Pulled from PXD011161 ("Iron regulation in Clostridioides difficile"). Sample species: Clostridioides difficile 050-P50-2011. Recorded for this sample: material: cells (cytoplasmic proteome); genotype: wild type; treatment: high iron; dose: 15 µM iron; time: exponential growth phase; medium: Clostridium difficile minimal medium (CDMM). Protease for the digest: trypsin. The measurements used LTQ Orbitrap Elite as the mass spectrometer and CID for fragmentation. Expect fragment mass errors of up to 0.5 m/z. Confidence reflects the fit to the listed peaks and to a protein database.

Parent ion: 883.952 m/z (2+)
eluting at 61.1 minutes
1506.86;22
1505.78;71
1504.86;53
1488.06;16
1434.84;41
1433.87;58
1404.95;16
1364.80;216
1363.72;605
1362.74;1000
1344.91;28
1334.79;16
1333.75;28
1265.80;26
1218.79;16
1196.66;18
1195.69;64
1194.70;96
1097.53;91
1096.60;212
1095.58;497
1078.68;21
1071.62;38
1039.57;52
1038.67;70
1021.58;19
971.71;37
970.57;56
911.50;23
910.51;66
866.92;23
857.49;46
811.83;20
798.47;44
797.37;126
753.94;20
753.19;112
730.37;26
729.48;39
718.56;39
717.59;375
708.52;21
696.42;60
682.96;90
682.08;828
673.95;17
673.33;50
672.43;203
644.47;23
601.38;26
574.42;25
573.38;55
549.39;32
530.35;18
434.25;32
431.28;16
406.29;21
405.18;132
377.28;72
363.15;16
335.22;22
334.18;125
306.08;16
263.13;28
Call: YVAAPAVGQLTFDATDK
Match confidence: 99%
Other candidates: n/a
Modifications: none
Elemental formula: C80H123N19O26
Cleavages seen: 14 of 16
Annotated peaks:
363.15  y3
434.25  y4
549.39  y5
696.42  y6
797.37  y7
910.51  y8
1038.67  y9
1095.58  y10
1194.70  y11
1265.80  y12
1362.74  y13
682.08  y13^2
1433.87  y14
717.59  y14^2
1504.86  y15
753.19  y15^2
263.13  b2
334.18  b3
405.18  b4
573.38  b6
672.43  b7
729.48  b8
857.49  b9
970.57  b10
1071.62  b11
1218.79  b12
1333.75  b13
1505.78  b15
1021.58  y9-NH3
377.28  a4
644.47  a7
406.29  b4+i
574.42  b6+i
673.33  b7+i
798.47  y7+i
911.50  y8+i
971.71  b10+i
1039.57  y9+i
1096.60  y10+i
1195.69  y11+i
1334.79  b13+i
1363.72  y13+i
1434.84  y14+i
1506.86  b15+i